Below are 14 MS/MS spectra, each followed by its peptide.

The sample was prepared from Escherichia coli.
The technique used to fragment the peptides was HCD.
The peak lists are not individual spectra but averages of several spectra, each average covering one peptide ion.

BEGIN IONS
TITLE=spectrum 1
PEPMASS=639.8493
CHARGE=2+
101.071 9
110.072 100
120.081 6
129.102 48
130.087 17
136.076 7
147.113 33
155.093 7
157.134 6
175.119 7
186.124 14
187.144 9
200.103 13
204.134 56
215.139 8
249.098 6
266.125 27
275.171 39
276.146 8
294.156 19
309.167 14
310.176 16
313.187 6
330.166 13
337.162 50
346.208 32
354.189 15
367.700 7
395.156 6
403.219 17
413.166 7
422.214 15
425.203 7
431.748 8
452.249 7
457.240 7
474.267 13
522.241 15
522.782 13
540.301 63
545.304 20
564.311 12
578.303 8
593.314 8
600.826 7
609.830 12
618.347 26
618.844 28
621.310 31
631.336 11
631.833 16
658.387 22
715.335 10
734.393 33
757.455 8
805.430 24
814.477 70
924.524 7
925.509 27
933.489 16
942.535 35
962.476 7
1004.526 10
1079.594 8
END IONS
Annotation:
* 110.072 = Imm-H
* 814.477 = y9
* 540.301 = y11++
* 204.134 = y2
* 337.162 = b3
* 129.102 = y1-H2O
* 275.171 = y3
* 942.535 = y10
* 734.393 = b7
* 147.113 = y1
* 346.208 = y4
* 621.310 = b6
* 925.509 = y10-NH3
* 266.125 = internal HQ
* 805.430 = b8
* 658.387 = y7
* 545.304 = y6
* 403.219 = b8++
* 130.087 = y1-NH3
* 631.833 = prec-NH3++ isotope
* 933.489 = b9
* 522.241 = b5
* 422.214 = internal VHQG
* 309.167 = a3
* 186.124 = y2-H2O
* 200.103 = b2
* 474.267 = y5
* 631.336 = prec-NH3++
* 1004.526 = b10
* 101.071 = Imm-Q
* 757.455 = y8
* 1079.594 = y11
* 593.314 = a6
* 367.700 = b7++
* 457.240 = y5-NH3
* 313.187 = internal LAQ
Possible sequences: {"(+43.01)-GVHQGVLAQAAGK": 0.99}
Molecular formula: C54H91N19O17 | Cleavages seen: 11 of 12 | Residues the ladder does not order: G1-V2

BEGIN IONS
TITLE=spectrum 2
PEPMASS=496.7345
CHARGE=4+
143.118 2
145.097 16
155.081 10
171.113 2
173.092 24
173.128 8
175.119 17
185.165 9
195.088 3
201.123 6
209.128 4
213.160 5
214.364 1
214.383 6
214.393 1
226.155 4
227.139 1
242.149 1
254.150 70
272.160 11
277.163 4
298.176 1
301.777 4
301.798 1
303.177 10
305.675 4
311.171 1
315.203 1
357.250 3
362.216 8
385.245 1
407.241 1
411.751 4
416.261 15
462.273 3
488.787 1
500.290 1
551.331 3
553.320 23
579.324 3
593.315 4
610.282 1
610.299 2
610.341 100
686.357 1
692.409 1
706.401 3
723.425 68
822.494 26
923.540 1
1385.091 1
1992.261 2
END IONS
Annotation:
* 610.341 = y5
* 254.150 = internal ATV-H2O
* 723.425 = y6
* 822.494 = y7
* 173.092 = internal AT
* 553.320 = y4
* 175.119 = y1
* 145.097 = internal AT-CO
* 416.261 = y3
* 272.160 = internal ATV
* 303.177 = y2
* 155.081 = internal AT-H2O
* 185.165 = internal VL-CO
* 362.216 = y6++
* 173.128 = internal TV-CO
* 201.123 = internal TV
* 213.160 = internal VL
* 277.163 = y4++
* 305.675 = y5++
* 593.315 = y5-NH3
* 411.751 = y7++
* 195.088 = internal GH
* 706.401 = y6-NH3
* 462.273 = y8++
* 171.113 = internal LG
* 143.118 = internal LG-CO
* 385.245 = internal ATVL
* 923.540 = y8
* 242.149 = internal IQ
* 488.787 = y9-H2O++
* 407.241 = internal VLGH
Possible sequences: {"ET(+79.97)GRET(+79.97)RATVLGHIQR": 0.85, "ET(+79.97)GRETRAT(+79.97)VLGHIQR": 0.10, "ETGRET(+79.97)RAT(+79.97)VLGHIQR": 0.05}
The doubt is over which residue is modified.
Molecular formula: C75H132N28O31P2 | Cleavages seen: 8 of 15 | Species: Escherichia coli | Residues the ladder does not order: E1-A8

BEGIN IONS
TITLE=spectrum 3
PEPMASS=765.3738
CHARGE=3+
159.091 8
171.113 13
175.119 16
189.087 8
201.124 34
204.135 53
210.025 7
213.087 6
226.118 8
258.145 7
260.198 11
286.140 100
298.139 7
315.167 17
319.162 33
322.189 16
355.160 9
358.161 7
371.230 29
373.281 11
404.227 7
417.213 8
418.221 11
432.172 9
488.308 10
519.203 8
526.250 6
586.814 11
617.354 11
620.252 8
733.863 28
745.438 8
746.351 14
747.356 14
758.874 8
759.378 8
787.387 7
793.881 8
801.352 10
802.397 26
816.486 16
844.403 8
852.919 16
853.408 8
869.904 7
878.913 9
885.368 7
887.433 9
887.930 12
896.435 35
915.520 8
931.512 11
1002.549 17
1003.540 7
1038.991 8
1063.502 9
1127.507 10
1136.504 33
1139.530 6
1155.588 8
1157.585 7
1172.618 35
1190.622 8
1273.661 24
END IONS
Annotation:
* 286.140 = b3
* 1172.618 = y11-H2O
* 1002.549 = y9
* 315.167 = internal DAK
* 816.486 = y7
* 171.113 = b2
* 586.814 = y11-H2O++
* 260.198 = y2
* 373.281 = y3
* 931.512 = y8
* 617.354 = y5
* 488.308 = y4
* 759.378 = prec-H2O+++
* 1190.622 = y11
* 844.403 = b8
* 745.438 = y6
* 258.145 = a3
* 1003.540 = y9 isotope
* 358.161 = internal EDL
Possible sequences: {"IGDIST(+56.03)SNEMSTADAKEDLIK": 0.99}
Molecular formula: C95H160N24O39S | Cleavages seen: 12 of 20 | Species: Escherichia coli | Residues the ladder does not order: I1-G2, I4-N8, E9-M10, S11-T12, I20-K21

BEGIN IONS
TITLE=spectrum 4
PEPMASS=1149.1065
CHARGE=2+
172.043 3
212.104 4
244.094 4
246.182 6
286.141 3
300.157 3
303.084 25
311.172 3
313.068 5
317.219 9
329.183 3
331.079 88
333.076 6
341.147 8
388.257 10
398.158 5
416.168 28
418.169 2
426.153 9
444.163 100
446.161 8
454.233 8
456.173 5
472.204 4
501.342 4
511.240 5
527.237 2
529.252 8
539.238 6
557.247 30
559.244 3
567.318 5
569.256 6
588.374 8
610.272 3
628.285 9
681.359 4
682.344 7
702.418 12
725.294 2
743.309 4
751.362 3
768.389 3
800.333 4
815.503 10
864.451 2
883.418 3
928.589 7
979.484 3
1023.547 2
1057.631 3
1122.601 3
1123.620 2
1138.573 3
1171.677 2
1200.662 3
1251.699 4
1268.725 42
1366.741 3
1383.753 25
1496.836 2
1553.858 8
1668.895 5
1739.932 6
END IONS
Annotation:
* 1268.725 = y12
* 1383.753 = y13
* 702.418 = y7
* 388.257 = y4
* 815.503 = y8
* 317.219 = y3
* 341.147 = internal PNE
* 454.233 = internal PNEL
* 588.374 = y6
* 1553.858 = y15
* 928.589 = y9
* 1739.932 = y17
* 246.182 = y2
* 456.173 = internal DPNE
* 1668.895 = y16
* 567.318 = internal PNELL
* 681.359 = internal PNELLN
* 1251.699 = y12-NH3
* 501.342 = y5
* 244.094 = internal ADG
* 1057.631 = y10
* 286.141 = internal DGI
* 300.157 = internal IAD
* 1366.741 = y13-NH3
* 1496.836 = y14
* 1171.677 = y11
Possible sequences: {"(+71.04)-EMLIADGIDPNELLNSLAAVK": 0.99}
Molecular formula: C100H169N25O34S | Cleavages seen: 16 of 20 | Species: Escherichia coli | Residues the ladder does not order: E1-I4, V20-K21

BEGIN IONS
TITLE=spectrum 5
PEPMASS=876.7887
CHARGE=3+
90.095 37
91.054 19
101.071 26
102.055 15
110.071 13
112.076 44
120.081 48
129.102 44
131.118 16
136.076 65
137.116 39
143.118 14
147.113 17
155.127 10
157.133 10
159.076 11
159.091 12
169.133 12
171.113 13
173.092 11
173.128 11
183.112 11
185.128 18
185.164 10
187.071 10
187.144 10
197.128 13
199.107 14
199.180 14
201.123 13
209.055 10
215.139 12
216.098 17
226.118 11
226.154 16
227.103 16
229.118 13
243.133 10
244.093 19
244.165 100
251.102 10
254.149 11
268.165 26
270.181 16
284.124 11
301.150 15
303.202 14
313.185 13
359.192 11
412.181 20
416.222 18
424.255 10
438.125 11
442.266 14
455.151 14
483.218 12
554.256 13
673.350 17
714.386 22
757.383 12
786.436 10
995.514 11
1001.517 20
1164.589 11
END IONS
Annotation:
* 244.165 = y2
* 136.076 = Imm-Y
* 129.102 = y1-H2O
* 268.165 = b3-H2O
* 101.071 = Imm-Q
* 412.181 = internal PEGQ
* 1001.517 = y9
* 673.350 = y6
* 147.113 = y1
* 226.154 = y2-H2O
* 102.055 = Imm-E
* 442.266 = b4
* 554.256 = internal PEGQAA
* 483.218 = internal PEGQA
* 1164.589 = y10
* 173.092 = b2
* 995.514 = b10
* 359.192 = y3
* 284.124 = internal PEG
* 424.255 = b4-H2O
* 786.436 = y7
Possible sequences: {"ATLK(+27.99)PEGQAALDQLYSQLSNLDPK": 0.85}
Molecular formula: C115H186N30O40 | Cleavages seen: 10 of 23 | Species: Escherichia coli | Residues the ladder does not order: A1-T2, L3-K4, P5-A10, L11-L14, S16-Q17, S19-L21

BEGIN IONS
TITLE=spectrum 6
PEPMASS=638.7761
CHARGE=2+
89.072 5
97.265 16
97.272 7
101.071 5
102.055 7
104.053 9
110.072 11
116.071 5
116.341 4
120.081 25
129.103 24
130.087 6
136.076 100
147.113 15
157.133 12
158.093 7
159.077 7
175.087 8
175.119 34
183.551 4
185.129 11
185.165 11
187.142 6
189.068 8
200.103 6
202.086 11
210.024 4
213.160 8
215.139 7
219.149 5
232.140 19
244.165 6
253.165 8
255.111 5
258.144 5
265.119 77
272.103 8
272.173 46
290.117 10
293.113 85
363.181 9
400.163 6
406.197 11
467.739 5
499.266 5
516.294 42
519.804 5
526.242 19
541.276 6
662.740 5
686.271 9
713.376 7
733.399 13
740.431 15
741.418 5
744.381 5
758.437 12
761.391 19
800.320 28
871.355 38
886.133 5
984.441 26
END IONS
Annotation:
* 136.076 = Imm-Y
* 293.113 = b2
* 265.119 = a2
* 871.355 = y7
* 175.119 = y1
* 800.320 = y6
* 984.441 = y8
* 526.242 = y4
* 232.140 = y2
* 157.133 = internal LA-CO
* 406.197 = b3
* 185.129 = internal LA
* 363.181 = y3
* 686.271 = y5
* 104.053 = Imm-M
* 189.068 = internal MG
* 158.093 = y1-NH3
Possible sequences: {"YQ(+0.98)LANC(+57.02)YMGR": 0.99}
Molecular formula: C54H81N15O17S2 | Cleavages seen: 8 of 9 | Species: Escherichia coli | Residues the ladder does not order: Y1-Q2

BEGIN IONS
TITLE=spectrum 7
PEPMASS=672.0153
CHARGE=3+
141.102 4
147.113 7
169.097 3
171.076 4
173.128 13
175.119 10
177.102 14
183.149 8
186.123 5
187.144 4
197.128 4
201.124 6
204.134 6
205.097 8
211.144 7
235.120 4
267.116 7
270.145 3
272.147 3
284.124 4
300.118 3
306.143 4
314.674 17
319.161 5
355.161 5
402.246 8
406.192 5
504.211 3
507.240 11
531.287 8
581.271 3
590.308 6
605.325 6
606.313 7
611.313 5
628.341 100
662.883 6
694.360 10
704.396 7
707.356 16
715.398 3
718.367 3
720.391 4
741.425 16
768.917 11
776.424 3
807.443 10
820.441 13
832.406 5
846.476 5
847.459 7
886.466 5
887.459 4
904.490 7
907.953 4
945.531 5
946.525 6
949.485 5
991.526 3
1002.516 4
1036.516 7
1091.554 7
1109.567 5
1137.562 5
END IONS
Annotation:
* 628.341 = y5
* 314.674 = y5++
* 741.425 = y6
* 175.119 = y1
* 531.287 = y4
* 402.246 = y3
* 183.149 = internal LP-CO
* 211.144 = internal LP
* 904.490 = y7
* 267.116 = a2
* 355.161 = internal PEQ
* 611.313 = y5-NH3
* 887.459 = y7-NH3
* 991.526 = y8
Possible sequences: {"MYTK(+58.01)IIGTGSYLPEQVR": 0.90}
Molecular formula: C90H144N22O28S | Cleavages seen: 7 of 16 | Species: Escherichia coli | Residues the ladder does not order: M1-G9, Q15-V16

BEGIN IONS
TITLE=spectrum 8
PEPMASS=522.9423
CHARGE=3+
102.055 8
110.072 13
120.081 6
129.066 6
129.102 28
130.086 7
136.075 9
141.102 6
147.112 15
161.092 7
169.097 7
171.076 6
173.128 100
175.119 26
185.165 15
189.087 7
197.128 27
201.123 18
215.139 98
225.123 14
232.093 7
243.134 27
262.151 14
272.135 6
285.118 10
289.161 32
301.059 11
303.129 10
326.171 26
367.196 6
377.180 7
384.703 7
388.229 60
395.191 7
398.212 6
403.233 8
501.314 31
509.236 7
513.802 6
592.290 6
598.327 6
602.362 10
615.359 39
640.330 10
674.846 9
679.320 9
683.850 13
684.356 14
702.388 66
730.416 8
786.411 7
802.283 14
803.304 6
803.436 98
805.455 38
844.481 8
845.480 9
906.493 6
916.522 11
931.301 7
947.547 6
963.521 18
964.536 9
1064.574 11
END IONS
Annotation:
* 173.128 = a2
* 805.455 = y6
* 129.102 = y1-H2O
* 201.123 = b2
* 963.521 = y8
* 147.112 = y1
* 684.356 = y13++ isotope
* 683.850 = y13++
* 1064.574 = y9
* 640.330 = y12++
* 303.129 = internal SGSA
* 674.846 = y13-H2O++
* 136.075 = Imm-Y
* 964.536 = y8 isotope
* 102.055 = Imm-E
* 403.233 = y6++
* 232.093 = internal SGS
* 130.086 = y1-NH3
* 906.493 = y7
Possible sequences: {"SISGSATGTPYELRK": 0.99}
Molecular formula: C67H111N19O24 | Cleavages seen: 7 of 14 | Residues the ladder does not order: S1-I2, G4-A6, P10-R14

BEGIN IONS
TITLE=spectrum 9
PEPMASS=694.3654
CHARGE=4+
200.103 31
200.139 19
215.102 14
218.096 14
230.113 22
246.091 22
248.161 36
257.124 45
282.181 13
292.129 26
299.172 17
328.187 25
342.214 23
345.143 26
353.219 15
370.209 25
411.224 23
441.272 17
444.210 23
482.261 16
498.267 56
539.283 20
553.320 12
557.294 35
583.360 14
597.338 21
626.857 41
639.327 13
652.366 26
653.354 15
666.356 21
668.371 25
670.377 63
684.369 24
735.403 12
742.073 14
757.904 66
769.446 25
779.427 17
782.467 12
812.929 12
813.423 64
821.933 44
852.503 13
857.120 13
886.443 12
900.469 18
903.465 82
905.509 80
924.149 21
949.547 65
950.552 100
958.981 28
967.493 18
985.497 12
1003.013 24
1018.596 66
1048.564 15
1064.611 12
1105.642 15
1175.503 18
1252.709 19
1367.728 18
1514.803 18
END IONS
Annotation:
* 903.465 = y15++
* 757.904 = y13++
* 813.423 = y14-NH3++
* 670.377 = b6
* 821.933 = y14++
* 626.857 = y11++
* 248.161 = y2
* 557.294 = b5
* 958.981 = y16-H2O++
* 292.129 = internal YQ
* 345.143 = b3
* 652.366 = b6-H2O
* 769.446 = b7
* 328.187 = internal DVL
* 684.369 = y12++
* 411.224 = y3
* 444.210 = b4
* 230.113 = b2
* 539.283 = b5-H2O
* 1252.709 = y11
* 1514.803 = y13
* 1367.728 = y12
* 441.272 = internal DVLL
* 779.427 = y7
* 482.261 = y4
* 653.354 = b6-NH3
* 1105.642 = y10
* 215.102 = internal DV
* 553.320 = y10++
* 812.929 = y14-H2O++
Possible sequences: {"TQDVLLVAQ(+0.98)YQFDFGLRPSIAYTK": 0.99}
Molecular formula: C129H196N30O38 | Cleavages seen: 16 of 23 | Species: Escherichia coli | Residues the ladder does not order: T1-Q2, A8-Q9, G15-R17, P18-I20, T23-K24

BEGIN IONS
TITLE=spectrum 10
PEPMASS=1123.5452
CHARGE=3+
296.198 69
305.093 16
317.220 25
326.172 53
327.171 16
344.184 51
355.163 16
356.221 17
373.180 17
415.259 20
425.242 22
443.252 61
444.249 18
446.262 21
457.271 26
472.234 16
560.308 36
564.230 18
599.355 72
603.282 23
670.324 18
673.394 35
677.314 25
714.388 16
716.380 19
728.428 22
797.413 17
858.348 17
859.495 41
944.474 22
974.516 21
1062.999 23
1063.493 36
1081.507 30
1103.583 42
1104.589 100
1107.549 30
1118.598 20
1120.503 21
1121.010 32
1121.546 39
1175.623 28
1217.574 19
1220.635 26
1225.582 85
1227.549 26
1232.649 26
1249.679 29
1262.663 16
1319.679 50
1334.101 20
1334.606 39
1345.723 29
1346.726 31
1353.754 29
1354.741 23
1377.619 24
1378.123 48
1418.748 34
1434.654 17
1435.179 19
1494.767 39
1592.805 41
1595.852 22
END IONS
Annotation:
* 296.198 = b3-H2O
* 443.252 = b4
* 326.172 = internal PID
* 344.184 = internal TLE
* 1103.583 = y10-H2O
* 859.495 = y8
* 1592.805 = y14
* 560.308 = y5
* 673.394 = y6
* 1249.679 = y11
* 1232.649 = y11-NH3
* 457.271 = internal TLEL
* 317.220 = y3
* 425.242 = b4-H2O
* 446.262 = y4
* 974.516 = y9
* 415.259 = a4
* 444.249 = b4 isotope
* 356.221 = internal LEL
* 327.171 = internal PID isotope
* 305.093 = internal SGC(+57.02)
Possible sequences: {"VTLELSGC(+57.02)PIDA(+42.05)NGFC(+57.02)PMDKFDSVLNEAVK": 0.90}
Molecular formula: C147H234N36O48S3 | Cleavages seen: 9 of 29 | Residues the ladder does not order: V1-E4, L5-C16, P17-D19, K20-F21, S23-V24, A28-K30

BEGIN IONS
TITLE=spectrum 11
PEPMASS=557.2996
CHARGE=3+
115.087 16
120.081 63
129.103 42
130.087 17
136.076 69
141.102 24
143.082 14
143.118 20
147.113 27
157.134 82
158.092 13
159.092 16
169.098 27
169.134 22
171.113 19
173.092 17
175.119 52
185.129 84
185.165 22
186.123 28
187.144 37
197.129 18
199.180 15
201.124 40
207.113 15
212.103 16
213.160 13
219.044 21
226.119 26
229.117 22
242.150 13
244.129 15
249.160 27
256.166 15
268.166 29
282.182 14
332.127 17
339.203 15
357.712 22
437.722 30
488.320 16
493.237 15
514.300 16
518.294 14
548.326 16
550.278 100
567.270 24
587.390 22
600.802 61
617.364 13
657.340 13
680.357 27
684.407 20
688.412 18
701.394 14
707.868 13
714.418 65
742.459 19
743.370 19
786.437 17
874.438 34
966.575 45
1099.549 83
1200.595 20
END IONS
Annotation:
* 550.278 = y8++
* 185.129 = b2
* 1099.549 = y8
* 157.134 = a2
* 120.081 = Imm-F
* 600.802 = y9++
* 175.119 = y1
* 874.438 = y6
* 437.722 = y6++
* 680.357 = y5
* 226.119 = internal PQ
* 567.270 = y4
* 1200.595 = y9
* 173.092 = internal AT
* 115.087 = internal AA-CO
* 256.166 = b3
* 493.237 = y7-NH3++
* 244.129 = internal AAT
* 339.203 = b4-H2O
* 143.082 = internal AA
* 657.340 = y10++
* 707.868 = y11++
* 158.092 = y1-NH3
Possible sequences: {"LAATITPQH(+57.02)LMFNR": 0.98}
Molecular formula: C74H120N22O20S | Cleavages seen: 9 of 13 | Species: Escherichia coli | Residues the ladder does not order: L1-A2, P7-Q8, M11-N13

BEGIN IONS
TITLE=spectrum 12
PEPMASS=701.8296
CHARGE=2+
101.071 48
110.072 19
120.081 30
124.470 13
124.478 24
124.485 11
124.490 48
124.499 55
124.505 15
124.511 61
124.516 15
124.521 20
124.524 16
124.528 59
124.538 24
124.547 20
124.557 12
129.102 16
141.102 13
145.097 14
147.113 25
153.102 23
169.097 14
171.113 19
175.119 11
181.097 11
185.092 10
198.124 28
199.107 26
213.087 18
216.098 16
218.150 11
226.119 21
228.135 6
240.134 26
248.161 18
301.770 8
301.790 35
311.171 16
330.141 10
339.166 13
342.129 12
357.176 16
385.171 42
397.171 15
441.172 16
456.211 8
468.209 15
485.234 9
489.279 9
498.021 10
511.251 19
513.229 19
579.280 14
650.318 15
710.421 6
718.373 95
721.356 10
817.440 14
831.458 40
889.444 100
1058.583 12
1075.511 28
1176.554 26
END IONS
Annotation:
* 889.444 = y9
* 385.171 = b4
* 1075.511 = y11
* 1176.554 = y12
* 240.134 = internal PAA
* 199.107 = a2
* 147.113 = y1
* 511.251 = internal PAAAAE
* 248.161 = y2
* 311.171 = internal PAAA
* 129.102 = y1-H2O
* 357.176 = a4
* 650.318 = y6
* 579.280 = y5
* 721.356 = y7
Possible sequences: {"(+58.01)-APTGEPAAAAEMTK": 0.99}
Molecular formula: C58H95N15O23S | Cleavages seen: 9 of 13 | Species: Escherichia coli | Residues the ladder does not order: A1-P2, P6-A7, A10-M12

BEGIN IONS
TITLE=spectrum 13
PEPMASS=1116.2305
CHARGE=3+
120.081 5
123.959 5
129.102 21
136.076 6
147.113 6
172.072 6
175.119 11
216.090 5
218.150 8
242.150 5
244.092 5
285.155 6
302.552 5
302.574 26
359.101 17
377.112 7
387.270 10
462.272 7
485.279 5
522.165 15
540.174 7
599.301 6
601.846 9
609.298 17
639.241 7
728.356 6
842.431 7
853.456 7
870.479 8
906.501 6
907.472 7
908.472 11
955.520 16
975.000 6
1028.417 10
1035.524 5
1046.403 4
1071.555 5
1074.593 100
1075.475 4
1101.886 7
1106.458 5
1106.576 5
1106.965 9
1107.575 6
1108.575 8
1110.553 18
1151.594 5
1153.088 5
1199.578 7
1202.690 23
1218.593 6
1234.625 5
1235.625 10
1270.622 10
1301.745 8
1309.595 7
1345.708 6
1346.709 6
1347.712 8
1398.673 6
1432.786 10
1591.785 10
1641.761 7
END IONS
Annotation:
* 1074.593 = y10
* 1202.690 = y11
* 1110.553 = prec-NH3+++
* 955.520 = b8
* 175.119 = y1
* 1432.786 = y13
* 387.270 = y3
* 1270.622 = b11
* 601.846 = y11++
* 1301.745 = y12
* 842.431 = b7
* 853.456 = y15++
* 1199.578 = b10
* 1641.761 = b15
* 1398.673 = b12
* 906.501 = y8
* 975.000 = y18++
* 728.356 = b13++
* 136.076 = Imm-Y
* 244.092 = internal GAD
Possible sequences: {"EAIRES(+43.01)LLDEAQGADC(+57.02)LMVKPAGAYLDIVR": 0.99}
Molecular formula: C143H236N40O48S2 | Cleavages seen: 14 of 29 | Species: Escherichia coli | Residues the ladder does not order: E1-L7, D9-E10, A14-D15, C16-L17, P21-A22, G23-D27, I28-V29

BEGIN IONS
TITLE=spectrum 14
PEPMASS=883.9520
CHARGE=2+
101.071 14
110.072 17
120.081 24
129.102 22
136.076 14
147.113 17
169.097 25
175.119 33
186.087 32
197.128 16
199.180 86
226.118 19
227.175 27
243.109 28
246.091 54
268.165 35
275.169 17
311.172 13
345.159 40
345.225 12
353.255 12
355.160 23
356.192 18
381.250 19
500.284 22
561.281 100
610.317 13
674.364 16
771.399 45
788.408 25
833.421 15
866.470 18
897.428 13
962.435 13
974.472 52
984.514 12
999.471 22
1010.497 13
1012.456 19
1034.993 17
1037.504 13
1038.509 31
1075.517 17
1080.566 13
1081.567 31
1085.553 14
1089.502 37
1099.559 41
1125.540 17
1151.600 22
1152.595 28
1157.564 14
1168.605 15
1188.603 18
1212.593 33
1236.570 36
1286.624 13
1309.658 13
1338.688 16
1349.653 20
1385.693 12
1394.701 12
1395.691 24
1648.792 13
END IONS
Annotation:
* 246.091 = b2
* 345.159 = b3
* 120.081 = Imm-F
* 129.102 = y1-H2O
* 1012.456 = y8
* 147.113 = y1
* 110.072 = Imm-H
* 1125.540 = y9
* 136.076 = Imm-Y
Possible sequences: {"MNVIAILNHM(+15.99)GVYF(+0.98)K": 0.90}
Molecular formula: C81H127N19O21S2 | Cleavages seen: 5 of 14 | Species: Escherichia coli | Residues the ladder does not order: M1-N2, I4-I6, N8-F14